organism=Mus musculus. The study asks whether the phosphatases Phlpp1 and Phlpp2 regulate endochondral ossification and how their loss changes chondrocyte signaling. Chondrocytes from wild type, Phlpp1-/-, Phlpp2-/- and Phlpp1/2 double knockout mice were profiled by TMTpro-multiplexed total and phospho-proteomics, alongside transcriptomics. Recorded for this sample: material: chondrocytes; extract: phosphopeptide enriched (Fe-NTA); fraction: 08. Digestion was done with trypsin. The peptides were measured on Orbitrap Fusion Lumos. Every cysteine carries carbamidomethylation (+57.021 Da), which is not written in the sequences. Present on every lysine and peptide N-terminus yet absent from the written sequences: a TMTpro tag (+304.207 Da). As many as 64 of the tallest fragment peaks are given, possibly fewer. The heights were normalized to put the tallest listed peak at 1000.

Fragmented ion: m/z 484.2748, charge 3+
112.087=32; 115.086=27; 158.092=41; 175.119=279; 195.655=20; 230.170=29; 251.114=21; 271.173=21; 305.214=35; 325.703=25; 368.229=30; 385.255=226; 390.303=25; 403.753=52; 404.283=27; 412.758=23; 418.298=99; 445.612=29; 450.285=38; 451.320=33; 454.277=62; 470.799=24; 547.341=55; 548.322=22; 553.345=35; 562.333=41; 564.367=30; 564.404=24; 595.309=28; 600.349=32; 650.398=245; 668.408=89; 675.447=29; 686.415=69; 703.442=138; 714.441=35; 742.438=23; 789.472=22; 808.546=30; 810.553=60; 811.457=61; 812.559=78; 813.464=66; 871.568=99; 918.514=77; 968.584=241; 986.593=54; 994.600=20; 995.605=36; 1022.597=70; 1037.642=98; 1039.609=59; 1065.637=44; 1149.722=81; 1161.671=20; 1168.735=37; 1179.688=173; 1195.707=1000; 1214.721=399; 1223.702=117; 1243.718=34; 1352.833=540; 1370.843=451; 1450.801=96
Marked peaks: y1 = 175.119 | y3 = 385.255 | b1 = 418.298 | b2 = 547.341 | b3 = 703.442 | b5++ = 450.285 | y1-NH3 = 158.092 | y2-NH3 = 271.173 | y3-NH3 = 368.229 | y4-H3PO4 = 454.277 | y5-H3PO4 = 553.345 | y6-H3PO4 = 650.398 | y6-H3PO4++ = 325.703 | y7-H3PO4++ = 403.753 | b3-NH3 = 686.415 | b6-H3PO4 = 968.584 | b7-H3PO4 = 1065.637 | a1 = 390.303 | a3 = 675.447 | precursor = 1450.801 | immonium R-NH3 = 112.087 | cleaved tag = 305.214
Suggested sequence: IERPVS[+79.9663]PLR
Estimated probability: 0.99
Alternatives: nothing close
Modifications: phosphorylation on S6
Chemical formula: C55[13C]7H109N16[15N]2O19P
Bond coverage: 6 of 8
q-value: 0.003
Source protein: Beta-gamma crystallin domain containing 3 (Crybg3, A0A338P6N4)
Position in protein: 1762-1770
Observed mass: 1449.803 Da
Residues the ladder does not order: P4-V5, P7-L8